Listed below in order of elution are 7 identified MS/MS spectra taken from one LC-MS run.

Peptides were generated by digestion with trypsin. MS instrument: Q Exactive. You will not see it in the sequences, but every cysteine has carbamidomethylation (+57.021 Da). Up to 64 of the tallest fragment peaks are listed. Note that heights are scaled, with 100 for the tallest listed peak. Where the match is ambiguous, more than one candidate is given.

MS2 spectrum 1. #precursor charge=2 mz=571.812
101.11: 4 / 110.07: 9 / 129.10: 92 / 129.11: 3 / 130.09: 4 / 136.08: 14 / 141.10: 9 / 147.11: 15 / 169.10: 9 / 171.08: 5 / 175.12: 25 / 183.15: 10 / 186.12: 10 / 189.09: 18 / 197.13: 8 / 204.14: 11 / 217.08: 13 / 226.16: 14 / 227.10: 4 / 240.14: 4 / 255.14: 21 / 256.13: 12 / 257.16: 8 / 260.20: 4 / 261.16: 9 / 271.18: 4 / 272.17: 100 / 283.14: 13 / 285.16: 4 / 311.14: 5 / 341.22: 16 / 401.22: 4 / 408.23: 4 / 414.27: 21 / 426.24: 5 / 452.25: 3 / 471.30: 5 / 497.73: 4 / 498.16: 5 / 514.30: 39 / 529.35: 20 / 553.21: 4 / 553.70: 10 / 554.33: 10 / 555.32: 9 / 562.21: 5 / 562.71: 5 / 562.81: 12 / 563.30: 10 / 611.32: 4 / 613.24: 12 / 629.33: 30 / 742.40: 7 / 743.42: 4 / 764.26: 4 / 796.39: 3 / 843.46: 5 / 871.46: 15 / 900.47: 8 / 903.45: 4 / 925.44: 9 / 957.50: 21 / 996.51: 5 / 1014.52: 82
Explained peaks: y(1) +R at 175.12, y(2) +P at 272.17, y(7) at 843.46, y(8) +G at 900.47, y(9) +G at 957.50, y(10) +G at 1014.52, b(2) +KG at 186.12, b(5) +GGT at 401.22, b(6) +I at 514.30, b(7) +D at 629.33, b(8) +L at 742.40, b(9) +E at 871.46, y(2)-NH3 at 255.14, y(10)-H2O at 996.51, b(2)-NH3 at 169.10, b(4)-NH3 at 283.14, b(7)-H2O at 611.32, a(1) at 101.11, precursor-H2O(2+) at 562.81, precursor-NH3(2+) at 563.30, int. EP at 227.10, imm R at 129.11
Assignment: KGGGTIDLEPR
Confidence: 99%

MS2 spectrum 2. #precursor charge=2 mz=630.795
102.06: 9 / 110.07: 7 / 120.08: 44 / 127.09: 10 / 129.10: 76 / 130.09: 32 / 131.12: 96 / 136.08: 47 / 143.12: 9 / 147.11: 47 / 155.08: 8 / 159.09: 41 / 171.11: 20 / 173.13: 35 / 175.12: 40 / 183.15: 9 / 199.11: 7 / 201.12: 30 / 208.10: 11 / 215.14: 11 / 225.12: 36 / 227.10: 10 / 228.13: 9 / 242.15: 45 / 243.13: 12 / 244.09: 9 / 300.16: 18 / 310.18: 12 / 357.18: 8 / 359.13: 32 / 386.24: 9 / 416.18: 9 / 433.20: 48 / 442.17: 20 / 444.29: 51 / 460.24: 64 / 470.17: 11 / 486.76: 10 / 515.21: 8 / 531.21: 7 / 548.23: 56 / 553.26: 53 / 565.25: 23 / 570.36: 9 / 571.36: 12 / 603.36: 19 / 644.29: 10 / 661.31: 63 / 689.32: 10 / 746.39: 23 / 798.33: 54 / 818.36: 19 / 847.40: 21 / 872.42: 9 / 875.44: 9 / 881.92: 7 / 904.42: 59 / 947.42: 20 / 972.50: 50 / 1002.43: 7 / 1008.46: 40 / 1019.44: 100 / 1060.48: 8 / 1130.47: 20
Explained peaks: y(1) +K at 147.11, y(4) +NGD at 433.20, y(5) +D at 548.23, y(6) +L at 661.31, y(7) +W at 847.40, y(8) +G at 904.42, y(9) +D at 1019.44, b(2) +LQ at 242.15, b(3) +D at 357.18, y(1)-H2O at 129.10, y(1)-NH3 at 130.09, y(4)-NH3 at 416.18, y(5)-NH3 at 531.21, y(6)-NH3 at 644.29, y(10)-NH3 at 1130.47, y(10)-H2O(2+) at 565.25, b(2)-NH3 at 225.12, int. DGW at 359.13, imm W at 159.09
Assignment: LQDGWLDNGDK
Confidence: 99%

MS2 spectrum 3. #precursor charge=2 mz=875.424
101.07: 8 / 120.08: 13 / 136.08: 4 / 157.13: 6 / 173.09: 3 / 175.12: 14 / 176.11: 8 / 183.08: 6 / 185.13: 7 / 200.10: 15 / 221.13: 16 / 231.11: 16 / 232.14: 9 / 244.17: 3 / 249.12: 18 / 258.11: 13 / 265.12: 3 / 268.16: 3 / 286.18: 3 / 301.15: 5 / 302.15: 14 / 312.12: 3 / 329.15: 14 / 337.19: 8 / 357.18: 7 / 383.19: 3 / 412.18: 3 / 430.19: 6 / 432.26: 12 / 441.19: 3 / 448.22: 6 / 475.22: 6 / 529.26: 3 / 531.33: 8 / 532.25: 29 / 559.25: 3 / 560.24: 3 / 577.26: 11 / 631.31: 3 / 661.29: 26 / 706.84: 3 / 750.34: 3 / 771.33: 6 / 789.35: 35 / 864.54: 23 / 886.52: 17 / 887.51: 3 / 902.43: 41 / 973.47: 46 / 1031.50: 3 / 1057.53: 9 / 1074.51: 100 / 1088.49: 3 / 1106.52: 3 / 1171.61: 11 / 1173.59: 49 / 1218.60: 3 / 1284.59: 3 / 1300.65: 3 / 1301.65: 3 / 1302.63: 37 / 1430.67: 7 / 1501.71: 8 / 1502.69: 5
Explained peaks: y(1) +R at 175.12, y(4) +GNE at 475.22, y(5) +G at 532.25, y(6) +E at 661.29, y(7) +Q at 789.35, y(8) +L at 902.43, y(9) +A at 973.47, y(10) +T at 1074.51, y(11) +V at 1173.59, y(12) +E at 1302.63, y(13) +Q at 1430.67, y(14) +A at 1501.71, b(2) +FT at 249.12, b(4) +AQ at 448.22, b(5) +E at 577.26, b(11) at 1218.60, y(7)-H2O at 771.33, y(13)-H2O(2+) at 706.84, b(2)-H2O at 231.11, b(3)-H2O at 302.15, b(5)-H2O at 559.25, b(5)-NH3 at 560.24, a(2) at 221.13, int. AL-CO at 157.13, int. TA at 173.09, int. AL at 185.13, int. AQ at 200.10, int. QE at 258.11, int. TAL-H2O at 268.16, int. TAL at 286.18, int. TAQ at 301.15, int. AQE at 329.15, int. QEV at 357.18, int. TAQE at 430.19, imm Q at 101.07, imm F at 120.08
Assignment: FTAQEVTALQEGGNER
Confidence: 99%

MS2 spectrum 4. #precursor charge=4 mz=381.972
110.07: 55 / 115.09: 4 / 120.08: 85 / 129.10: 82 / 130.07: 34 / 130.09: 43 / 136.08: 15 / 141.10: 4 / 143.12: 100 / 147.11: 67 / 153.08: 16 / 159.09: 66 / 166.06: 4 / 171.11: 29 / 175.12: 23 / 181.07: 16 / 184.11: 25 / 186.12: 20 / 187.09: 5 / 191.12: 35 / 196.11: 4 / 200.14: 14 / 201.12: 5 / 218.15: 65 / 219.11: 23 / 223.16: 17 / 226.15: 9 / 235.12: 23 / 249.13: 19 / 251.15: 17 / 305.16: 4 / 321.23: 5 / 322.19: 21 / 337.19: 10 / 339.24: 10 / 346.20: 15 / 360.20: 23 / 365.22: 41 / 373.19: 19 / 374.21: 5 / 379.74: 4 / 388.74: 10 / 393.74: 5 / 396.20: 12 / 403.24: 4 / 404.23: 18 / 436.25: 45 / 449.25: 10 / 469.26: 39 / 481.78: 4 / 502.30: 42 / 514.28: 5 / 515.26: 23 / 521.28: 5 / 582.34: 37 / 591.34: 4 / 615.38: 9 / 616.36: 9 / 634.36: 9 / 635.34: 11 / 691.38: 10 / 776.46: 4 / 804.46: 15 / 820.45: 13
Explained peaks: y(1) +K at 147.11, y(2) +A at 218.15, y(3) +F at 365.22, y(4) +A at 436.25, b(2) +AV at 171.11, b(7) at 691.38, b(7)(2+) at 346.20, b(8) +L at 804.46, y(1)-H2O at 129.10, y(1)-NH3 at 130.09, y(2)-NH3 at 201.12, b(7)-H2O(2+) at 337.19, b(8)-H2O(2+) at 393.74, a(2) at 143.12, a(3) at 200.14, int. GK at 186.12, int. AF-CO at 191.12, int. AF at 219.11, int. KP at 226.15, int. PH at 235.12, int. PHTL at 449.25, imm H at 110.07, imm F at 120.08, imm W at 159.09
Assignment: AVGKPHTLWVAFAK
Confidence: 99%

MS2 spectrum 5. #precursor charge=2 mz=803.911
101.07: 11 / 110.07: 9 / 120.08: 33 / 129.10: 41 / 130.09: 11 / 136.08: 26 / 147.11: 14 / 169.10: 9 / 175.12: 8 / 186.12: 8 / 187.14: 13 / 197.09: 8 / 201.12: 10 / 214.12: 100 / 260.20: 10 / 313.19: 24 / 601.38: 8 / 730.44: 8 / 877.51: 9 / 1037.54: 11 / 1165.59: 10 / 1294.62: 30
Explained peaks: y(1) +K at 147.11, y(2) +L at 260.20, y(5) +ELV at 601.38, y(6) +E at 730.44, y(7) +F at 877.51, y(8) +C at 1037.54, y(9) +Q at 1165.59, y(10) +E at 1294.62, b(2) +VN at 214.12, b(3) +V at 313.19, y(1)-H2O at 129.10, y(1)-NH3 at 130.09, b(2)-NH3 at 197.09, a(2) at 186.12, imm Q at 101.07, imm F at 120.08
Assignment: VNVEQCFEELVLK
Confidence: 99%

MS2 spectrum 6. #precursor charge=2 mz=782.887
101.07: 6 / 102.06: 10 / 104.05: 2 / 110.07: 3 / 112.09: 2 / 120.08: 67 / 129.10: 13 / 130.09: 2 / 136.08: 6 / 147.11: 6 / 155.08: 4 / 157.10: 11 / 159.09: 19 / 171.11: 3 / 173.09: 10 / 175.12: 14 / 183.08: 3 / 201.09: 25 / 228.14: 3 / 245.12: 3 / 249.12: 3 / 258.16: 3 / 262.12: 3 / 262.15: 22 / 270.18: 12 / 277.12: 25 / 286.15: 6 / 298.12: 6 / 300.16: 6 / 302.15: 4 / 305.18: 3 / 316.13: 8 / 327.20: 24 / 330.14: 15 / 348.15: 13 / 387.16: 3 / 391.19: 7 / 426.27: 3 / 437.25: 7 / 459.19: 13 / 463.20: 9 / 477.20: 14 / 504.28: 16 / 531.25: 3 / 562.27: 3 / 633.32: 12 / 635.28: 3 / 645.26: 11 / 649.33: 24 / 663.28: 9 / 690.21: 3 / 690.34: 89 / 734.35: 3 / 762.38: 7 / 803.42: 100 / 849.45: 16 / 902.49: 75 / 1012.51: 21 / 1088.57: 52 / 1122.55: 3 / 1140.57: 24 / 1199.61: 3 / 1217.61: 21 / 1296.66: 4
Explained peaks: y(1) +R at 175.12, y(2) +S at 262.15, y(3) +E at 391.19, y(4) +I at 504.28, y(5) +E at 633.32, y(6) +G at 690.34, y(7) +I at 803.42, y(8) +V at 902.49, y(9) +W at 1088.57, y(10) +E at 1217.61, b(2) +EA at 201.09, b(3) +F at 348.15, b(4) +E at 477.20, b(5) +W at 663.28, y(2)-NH3 at 245.12, y(10)-H2O at 1199.61, b(2)-H2O at 183.08, b(3)-H2O at 330.14, b(4)-H2O at 459.19, b(5)-H2O at 645.26, a(1) at 102.06, a(2) at 173.09, a(5) at 635.28, int. IG at 171.11, int. FE-CO at 249.12, int. WV-CO at 258.16, int. VIG at 270.18, int. FE at 277.12, int. WV at 286.15, int. EW-H2O at 298.12, int. IGE at 300.16, int. EW at 316.13, int. FEW at 463.20, imm R-NH3 at 112.09, imm F at 120.08, imm W at 159.09
Assignment: EAFEWVIGEIESR
Confidence: 99%

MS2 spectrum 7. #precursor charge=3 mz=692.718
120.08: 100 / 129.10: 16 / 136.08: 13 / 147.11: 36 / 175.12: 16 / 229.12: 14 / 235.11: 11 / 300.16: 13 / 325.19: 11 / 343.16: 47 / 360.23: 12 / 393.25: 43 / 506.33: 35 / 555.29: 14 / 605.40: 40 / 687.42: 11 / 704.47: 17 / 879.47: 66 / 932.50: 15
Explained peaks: y(1) +K at 147.11, y(3) +FV at 393.25, y(4) +I at 506.33, y(5) +V at 605.40, y(6) +V at 704.47, b(3) +LND at 343.16, y(1)-H2O at 129.10, int. DL at 229.12, int. LDA at 300.16, int. VIF at 360.23, imm F at 120.08
Assignment: LNDLLDALDFNQVVIFVK
Confidence: 90%